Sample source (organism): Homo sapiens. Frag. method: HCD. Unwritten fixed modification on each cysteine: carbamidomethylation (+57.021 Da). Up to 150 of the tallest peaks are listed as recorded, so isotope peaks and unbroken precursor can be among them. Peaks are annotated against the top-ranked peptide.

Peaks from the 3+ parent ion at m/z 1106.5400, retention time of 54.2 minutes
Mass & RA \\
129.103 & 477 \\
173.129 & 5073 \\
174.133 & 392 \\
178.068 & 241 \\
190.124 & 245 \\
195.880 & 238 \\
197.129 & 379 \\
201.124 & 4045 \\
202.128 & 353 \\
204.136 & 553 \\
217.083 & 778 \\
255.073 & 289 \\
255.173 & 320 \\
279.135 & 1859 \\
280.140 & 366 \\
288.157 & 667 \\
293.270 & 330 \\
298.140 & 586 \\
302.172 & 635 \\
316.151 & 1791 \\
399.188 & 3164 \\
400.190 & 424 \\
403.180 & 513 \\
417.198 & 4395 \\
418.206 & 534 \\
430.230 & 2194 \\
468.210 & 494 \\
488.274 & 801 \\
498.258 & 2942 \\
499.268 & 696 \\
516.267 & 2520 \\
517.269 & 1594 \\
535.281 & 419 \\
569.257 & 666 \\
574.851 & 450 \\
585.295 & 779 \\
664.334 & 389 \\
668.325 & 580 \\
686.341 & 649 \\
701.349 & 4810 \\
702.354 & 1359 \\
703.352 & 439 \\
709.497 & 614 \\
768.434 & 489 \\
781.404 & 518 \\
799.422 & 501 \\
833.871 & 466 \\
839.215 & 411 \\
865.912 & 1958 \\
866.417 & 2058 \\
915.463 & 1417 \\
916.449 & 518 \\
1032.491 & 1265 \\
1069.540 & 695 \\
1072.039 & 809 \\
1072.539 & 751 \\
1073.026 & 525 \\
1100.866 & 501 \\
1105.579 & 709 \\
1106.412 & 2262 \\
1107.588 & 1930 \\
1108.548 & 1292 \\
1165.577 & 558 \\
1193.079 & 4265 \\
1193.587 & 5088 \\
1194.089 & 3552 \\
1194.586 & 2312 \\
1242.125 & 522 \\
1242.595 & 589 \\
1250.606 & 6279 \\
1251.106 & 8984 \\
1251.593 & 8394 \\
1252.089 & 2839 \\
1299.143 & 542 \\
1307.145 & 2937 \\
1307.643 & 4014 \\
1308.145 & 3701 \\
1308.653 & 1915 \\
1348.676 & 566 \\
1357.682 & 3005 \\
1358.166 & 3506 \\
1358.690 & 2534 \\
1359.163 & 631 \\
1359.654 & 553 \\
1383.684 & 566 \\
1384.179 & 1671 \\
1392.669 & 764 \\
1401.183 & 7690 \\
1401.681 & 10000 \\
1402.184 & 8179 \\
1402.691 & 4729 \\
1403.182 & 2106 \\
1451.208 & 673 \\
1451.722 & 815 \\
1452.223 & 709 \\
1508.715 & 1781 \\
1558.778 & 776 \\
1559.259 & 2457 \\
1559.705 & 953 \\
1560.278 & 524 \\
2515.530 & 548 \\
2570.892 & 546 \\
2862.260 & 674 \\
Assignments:
204.136: y2+ +GK
430.230: y4+ +PE
701.349: y7+ +PSS
1032.491: y10+ +TTE
865.912: y17++
915.463: y18++ +V
1072.039: y21++ +AEL
1193.079: y24++ +GNA
1250.606: y25++ +D
1307.145: y26++ +I
1357.682: y27++ +T
1401.183: y28++ +S
1558.778: y31++ +TDV
201.124: b2+ +TV
302.172: b3+ +T
417.198: b4+ +D
516.267: b5+ +V
129.103: y1-H2O+
316.151: y3-NH3+
1348.676: y27-H2O++
1392.669: y28-NH3++
399.188: b4-H2O+
498.258: b5-H2O+
585.295: b6-H2O+
686.341: b7-H2O+
799.422: b8-H2O+
173.129: a2+
488.274: a5+
197.129: int PV
217.083: int TD
288.157: int VST
174.133: a2+ 13C
202.128: b2+ 13C
400.190: b4-H2O+ 13C
517.269: b5+ 13C
702.354: y7+ 13C
703.352: y7+ 13C2
866.417: y17++ 13C
1072.539: y21++ 13C
1193.587: y24++ 13C
1194.089: y24++ 13C2
1194.586: y24++ 13C3
1251.106: y25++ 13C
1307.643: y26++ 13C
1308.145: y26++ 13C2
1308.653: y26++ 13C3
1401.681: y28++ 13C
1402.184: y28++ 13C2
1402.691: y28++ 13C3
Suggested sequence: TVTDVSTIDGNAAELVSGRPVSDTTEPSSPEGK picked at isotope +1
Match confidence: good, 90%
PTMs: none | Chemical formula: C137H226N38O57 | Matched intensity: 70% | Cleavages seen: 15 of 32 | Neutral mass: 3316.598 Da (M+1 peak) | Order taken from the database: T1-V2, G10-A12, A13-L15, S17-D23, T24-E26, P27-S29, P30-E31, G32-K33